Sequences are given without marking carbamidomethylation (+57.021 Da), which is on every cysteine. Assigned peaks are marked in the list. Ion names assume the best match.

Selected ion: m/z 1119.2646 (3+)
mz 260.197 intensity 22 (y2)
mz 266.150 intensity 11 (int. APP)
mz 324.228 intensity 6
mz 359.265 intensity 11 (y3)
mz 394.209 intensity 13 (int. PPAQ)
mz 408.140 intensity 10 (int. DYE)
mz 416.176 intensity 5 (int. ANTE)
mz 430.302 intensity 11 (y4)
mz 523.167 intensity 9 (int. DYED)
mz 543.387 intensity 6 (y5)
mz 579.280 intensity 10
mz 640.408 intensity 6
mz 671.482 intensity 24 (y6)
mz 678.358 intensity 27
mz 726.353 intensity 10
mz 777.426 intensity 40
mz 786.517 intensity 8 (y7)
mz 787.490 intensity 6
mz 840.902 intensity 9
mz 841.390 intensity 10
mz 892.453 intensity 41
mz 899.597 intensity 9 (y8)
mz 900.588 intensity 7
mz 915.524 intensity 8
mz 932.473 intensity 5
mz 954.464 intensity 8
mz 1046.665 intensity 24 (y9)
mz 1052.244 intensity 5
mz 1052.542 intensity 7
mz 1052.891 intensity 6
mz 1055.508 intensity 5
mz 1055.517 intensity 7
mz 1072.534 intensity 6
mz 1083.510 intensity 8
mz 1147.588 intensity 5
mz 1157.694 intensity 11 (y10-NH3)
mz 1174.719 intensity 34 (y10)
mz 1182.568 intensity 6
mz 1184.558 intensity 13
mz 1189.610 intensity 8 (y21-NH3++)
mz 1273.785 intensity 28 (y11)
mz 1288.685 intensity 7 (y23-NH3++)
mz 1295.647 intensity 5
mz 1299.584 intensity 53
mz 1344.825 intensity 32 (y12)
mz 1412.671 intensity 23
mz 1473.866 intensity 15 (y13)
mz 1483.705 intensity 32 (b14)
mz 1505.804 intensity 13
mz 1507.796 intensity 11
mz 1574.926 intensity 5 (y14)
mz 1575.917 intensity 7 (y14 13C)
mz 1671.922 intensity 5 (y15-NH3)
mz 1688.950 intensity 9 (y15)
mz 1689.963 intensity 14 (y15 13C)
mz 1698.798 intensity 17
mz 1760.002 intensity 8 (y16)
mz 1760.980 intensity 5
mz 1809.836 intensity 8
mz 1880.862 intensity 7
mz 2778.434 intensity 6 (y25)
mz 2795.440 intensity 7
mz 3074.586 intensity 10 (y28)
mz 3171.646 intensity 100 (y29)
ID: IAPPAQGQVVDYEDLANTEAVQFLDKLAVLK (very high, 99%)
PTMs: none | Formula: C152H243N37O48 | Monoisotopic mass: 3354.7711 Da | Error: +0.3 ppm | Backbone bonds with an ion: 19 of 30 | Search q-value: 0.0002 | Residues whose order the peaks leave open: I1-A2, P4-Q6, G7-D14, L30-K31

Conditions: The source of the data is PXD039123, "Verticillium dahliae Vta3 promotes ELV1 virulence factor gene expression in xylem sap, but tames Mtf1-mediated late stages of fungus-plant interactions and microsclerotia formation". The analysed material came from Verticillium dahliae JR2. Conditions of this sample: strain: JR2; material: mycelium; medium: potato dextrose medium; time: 5 days growth; extract: GFP-Trap pull-down eluate. Proteolytic enzyme: trypsin. The instrument was Q Exactive HF. Fragment m/z values are singly charged equivalents where a charge could be assigned, and as recorded otherwise.